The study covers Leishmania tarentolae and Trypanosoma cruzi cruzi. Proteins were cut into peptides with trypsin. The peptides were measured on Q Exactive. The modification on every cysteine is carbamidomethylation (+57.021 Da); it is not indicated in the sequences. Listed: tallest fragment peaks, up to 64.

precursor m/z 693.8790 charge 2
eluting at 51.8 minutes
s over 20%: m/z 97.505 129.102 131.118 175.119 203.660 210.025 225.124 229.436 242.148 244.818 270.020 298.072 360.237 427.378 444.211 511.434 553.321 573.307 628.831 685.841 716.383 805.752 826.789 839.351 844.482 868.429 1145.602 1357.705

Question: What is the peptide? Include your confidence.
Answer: IQSDVKYHLGAR (secure)

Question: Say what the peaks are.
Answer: y1 175.119 | y5 553.321 | y6 716.383 | y7 844.482 | y10 1145.602 | y10(2+) 573.307 | b2 242.148 | b4 444.211 | y11-17(2+) 628.831 | b2-17 225.124

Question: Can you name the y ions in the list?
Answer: y1, y5, y6, y7 and y10.

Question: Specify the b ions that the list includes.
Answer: b2 and b4.

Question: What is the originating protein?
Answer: oxoglutarate dehydrogenase (succinyl-transferring) (C3747_85g203, A0A2V2WJP5, Trypanosoma cruzi), residues 347 to 358 (other genes whose proteins hold it: 3).